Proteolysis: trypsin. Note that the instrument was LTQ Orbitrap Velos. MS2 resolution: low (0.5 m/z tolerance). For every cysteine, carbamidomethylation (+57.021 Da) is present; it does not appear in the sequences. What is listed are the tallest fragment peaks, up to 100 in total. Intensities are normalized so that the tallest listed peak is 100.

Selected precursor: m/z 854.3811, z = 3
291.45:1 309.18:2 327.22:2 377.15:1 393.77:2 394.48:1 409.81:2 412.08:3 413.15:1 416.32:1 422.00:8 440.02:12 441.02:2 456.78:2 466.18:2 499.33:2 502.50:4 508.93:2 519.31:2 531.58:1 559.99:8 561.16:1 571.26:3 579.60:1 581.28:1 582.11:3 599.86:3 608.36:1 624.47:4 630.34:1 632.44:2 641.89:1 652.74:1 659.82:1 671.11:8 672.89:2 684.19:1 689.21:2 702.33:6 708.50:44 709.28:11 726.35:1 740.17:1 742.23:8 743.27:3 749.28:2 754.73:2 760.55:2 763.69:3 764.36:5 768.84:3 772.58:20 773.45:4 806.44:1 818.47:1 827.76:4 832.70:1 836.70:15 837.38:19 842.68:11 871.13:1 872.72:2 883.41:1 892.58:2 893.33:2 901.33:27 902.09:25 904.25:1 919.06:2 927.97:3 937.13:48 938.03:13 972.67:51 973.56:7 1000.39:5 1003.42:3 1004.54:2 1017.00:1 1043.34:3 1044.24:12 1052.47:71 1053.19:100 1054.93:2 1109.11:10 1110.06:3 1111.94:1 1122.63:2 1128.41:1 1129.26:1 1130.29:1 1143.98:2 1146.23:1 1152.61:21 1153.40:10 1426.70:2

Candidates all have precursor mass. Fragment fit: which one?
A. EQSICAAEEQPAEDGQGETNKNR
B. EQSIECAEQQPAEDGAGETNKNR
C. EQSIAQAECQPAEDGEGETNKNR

Answer: A (EQSICAAEEQPAEDGQGETNKNR). The matched b and y ions number 21 for A, 8 for B and 15 for C.

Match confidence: 0.99
Annotated peaks:
1052.47: y19^2+
972.67: y18^2+
937.13: y17^2+
708.50: y13^2+
901.33: y16^2+ or b17^2+
1152.61: y21^2+
772.58: y14^2+
836.70: y15^2+
440.02: b4-H2O or y12^3+
1109.11: y20^2+
671.11: b6-H2O
559.99: y10^2+
742.23: b7-H2O
1000.39: b9-H2O
624.47: y11^2+
502.50: y9^2+
927.97: y17-H2O^2+
1003.42: y9
768.84: y21^3+
632.44: y5
1004.54: y9 isotope